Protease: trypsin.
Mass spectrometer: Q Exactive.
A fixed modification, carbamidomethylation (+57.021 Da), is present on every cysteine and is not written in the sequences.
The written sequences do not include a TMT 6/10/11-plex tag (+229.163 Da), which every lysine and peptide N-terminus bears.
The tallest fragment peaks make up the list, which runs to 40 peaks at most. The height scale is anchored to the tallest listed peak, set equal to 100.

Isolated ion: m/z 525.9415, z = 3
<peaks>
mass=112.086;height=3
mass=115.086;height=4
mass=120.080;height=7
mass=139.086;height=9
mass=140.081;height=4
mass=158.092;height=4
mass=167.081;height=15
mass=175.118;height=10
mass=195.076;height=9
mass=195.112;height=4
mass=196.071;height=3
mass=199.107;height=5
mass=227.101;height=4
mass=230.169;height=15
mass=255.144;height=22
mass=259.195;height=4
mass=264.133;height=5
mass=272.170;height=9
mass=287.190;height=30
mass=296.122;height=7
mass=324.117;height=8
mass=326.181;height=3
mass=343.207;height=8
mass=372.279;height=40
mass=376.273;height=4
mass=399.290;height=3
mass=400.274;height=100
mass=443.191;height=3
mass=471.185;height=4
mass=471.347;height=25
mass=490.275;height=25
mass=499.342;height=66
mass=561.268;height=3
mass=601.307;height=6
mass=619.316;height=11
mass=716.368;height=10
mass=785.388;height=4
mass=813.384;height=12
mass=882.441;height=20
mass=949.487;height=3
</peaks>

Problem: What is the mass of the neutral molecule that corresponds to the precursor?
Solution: 1574.803 Da, where the mass equals 3 times (m/z − 1.00728).

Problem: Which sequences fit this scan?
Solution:
* GLVPPS(ph)PEFAPR | almost certain, 99%

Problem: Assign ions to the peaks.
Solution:
y1 175.118
y2 272.170
y3 343.207
y4 490.275
y5 619.316
y6 716.368
b1 287.190
b2 400.274
b3 499.342
y1-NH3 158.092
y2-NH3 255.144
y3-NH3 326.181
y5-H2O 601.307
y7-H3PO4 785.388
y8-H3PO4 882.441
a1 259.195
a2 372.279
a3 471.347
int. PP 195.112
int. PE-CO 199.107
int. PE 227.101
imm. R-NH3 112.086
imm. F 120.080
cleaved tag 230.169

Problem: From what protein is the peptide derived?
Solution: Zinc finger protein 768 (ZNF768, Q9H5H4), residues 92 to 103.

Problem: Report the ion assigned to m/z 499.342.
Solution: mz=499.342; ion=b3; description=the first 3 residues (GLV), charge 1+

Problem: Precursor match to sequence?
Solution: Calculated m/z: 525.9426; error: -2.2 ppm.

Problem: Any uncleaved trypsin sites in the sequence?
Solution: None.